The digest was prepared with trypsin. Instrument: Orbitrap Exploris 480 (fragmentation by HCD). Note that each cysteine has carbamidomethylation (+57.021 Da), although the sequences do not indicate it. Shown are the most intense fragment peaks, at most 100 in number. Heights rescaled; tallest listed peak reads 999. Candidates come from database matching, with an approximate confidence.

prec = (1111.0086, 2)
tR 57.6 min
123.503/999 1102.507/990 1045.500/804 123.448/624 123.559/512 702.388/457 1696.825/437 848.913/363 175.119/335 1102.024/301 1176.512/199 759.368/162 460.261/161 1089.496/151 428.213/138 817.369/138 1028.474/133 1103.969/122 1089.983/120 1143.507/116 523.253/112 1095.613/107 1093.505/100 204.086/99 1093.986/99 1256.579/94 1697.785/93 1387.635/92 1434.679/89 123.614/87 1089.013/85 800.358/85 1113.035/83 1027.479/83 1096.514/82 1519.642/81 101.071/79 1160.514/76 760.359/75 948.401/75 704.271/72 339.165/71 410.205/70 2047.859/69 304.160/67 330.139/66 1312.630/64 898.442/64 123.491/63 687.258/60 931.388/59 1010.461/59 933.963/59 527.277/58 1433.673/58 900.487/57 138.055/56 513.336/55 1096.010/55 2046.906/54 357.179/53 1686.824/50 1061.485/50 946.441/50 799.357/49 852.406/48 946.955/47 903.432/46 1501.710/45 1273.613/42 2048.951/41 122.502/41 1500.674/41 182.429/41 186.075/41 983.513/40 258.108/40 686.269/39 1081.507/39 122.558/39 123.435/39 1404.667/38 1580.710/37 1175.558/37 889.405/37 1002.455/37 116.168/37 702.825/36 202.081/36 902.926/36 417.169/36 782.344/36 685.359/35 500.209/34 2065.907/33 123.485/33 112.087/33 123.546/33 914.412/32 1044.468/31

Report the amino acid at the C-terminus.
It is arginine (R).

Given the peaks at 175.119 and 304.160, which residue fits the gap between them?
The interval measures 129.041 and matches glutamate (E), residue mass 129.043.

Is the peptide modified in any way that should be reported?
The answer is no.

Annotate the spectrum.
175.119  y1 +R
304.160  y2 +E
460.261  y3 +R
702.388  y5 +LE
1045.500  y8 +NND
1160.514  y9 +D
1273.613  y10 +L
1404.667  y11 +M
702.825  y11^2+
759.368  y12^2+ +L
852.406  y14^2+ +GE
902.926  y15^2+ +T
946.441  y16^2+ +S
1010.461  y17^2+ +Q
202.081  b2 +SN
330.139  b3 +Q
417.169  b4 +S
704.271  b7 +TGE
817.369  b8 +L
948.401  b9 +M
1061.485  b10 +L
1176.512  b11 +D
1519.642  b14 +NND
2046.906  b18
685.359  y5-NH3
1027.479  y8-H2O
1028.474  y8-NH3
1143.507  y9-NH3
1256.579  y10-NH3
1387.635  y11-NH3
500.209  b5-H2O
686.269  b7-H2O
687.258  b7-NH3
799.357  b8-H2O
800.358  b8-NH3
931.388  b9-NH3
1044.468  b10-NH3
1102.024  precursor-H2O^2+
1102.507  precursor-NH3^2+
101.071  immonium Q
112.087  immonium R-NH3
903.432  y15^2+ 13C

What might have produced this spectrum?
SNQSTGELMLDNNDLERER
Reliability: 0.99
Other possibilities: none close

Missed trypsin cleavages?
1, C-terminal to R17.

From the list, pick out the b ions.
b2, b3, b4, b7, b8, b9, b10, b11, b14 and b18.

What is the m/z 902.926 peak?
m/z 902.926 is identified as y15^2+, representing the last 15 residues (TGELMLDNNDLERER), charge 2+.

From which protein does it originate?
Large ribosomal subunit assembly factor BipA (typA, A0A6N2UYS3, Bacteroides intestinalis), residues 61 to 79 (not unique: other genes encoding it, 1).